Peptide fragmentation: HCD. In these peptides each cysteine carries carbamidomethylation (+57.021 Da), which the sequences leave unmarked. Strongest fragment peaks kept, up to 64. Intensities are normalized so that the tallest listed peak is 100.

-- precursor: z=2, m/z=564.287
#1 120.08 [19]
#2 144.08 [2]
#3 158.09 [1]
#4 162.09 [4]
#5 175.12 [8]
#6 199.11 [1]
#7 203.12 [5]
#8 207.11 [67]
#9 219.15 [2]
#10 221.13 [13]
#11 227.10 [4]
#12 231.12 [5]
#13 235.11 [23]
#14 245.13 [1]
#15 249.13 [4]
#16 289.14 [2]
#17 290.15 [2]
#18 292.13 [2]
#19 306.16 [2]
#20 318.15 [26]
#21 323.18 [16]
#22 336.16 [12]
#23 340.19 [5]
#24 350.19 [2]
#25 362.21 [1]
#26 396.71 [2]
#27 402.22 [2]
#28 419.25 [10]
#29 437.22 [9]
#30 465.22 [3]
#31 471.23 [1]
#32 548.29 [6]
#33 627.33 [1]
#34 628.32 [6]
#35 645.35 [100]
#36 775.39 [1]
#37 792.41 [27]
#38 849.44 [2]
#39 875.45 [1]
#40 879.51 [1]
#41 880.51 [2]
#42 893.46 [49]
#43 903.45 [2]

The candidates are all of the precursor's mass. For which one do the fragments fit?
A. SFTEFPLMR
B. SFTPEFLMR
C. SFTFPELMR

Candidate C. How many b and y ions match? 8 for A, 8 for B and 11 for C.

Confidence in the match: 0.99
Peak identities:
m/z 175.12: y1
m/z 306.16: y2
m/z 419.25: y3
m/z 548.29: y4
m/z 645.35: y5
m/z 323.18: y5^2
m/z 792.41: y6
m/z 396.71: y6^2
m/z 893.46: y7
m/z 235.11: b2
m/z 336.16: b3
m/z 158.09: y1-NH3
m/z 289.14: y2-NH3
m/z 402.22: y3-NH3
m/z 627.33: y5-H2O
m/z 628.32: y5-NH3
m/z 775.39: y6-NH3
m/z 875.45: y7-H2O
m/z 318.15: b3-H2O
m/z 465.22: b4-H2O
m/z 207.11: a2
m/z 199.11: internal-PE-CO
m/z 221.13: internal-FT-CO
m/z 227.10: internal-PE
m/z 231.12: internal-FT-H2O
m/z 245.13: internal-FP
m/z 249.13: internal-FT
m/z 340.19: internal-PEL
m/z 471.23: internal-PELM
m/z 120.08: Imm-F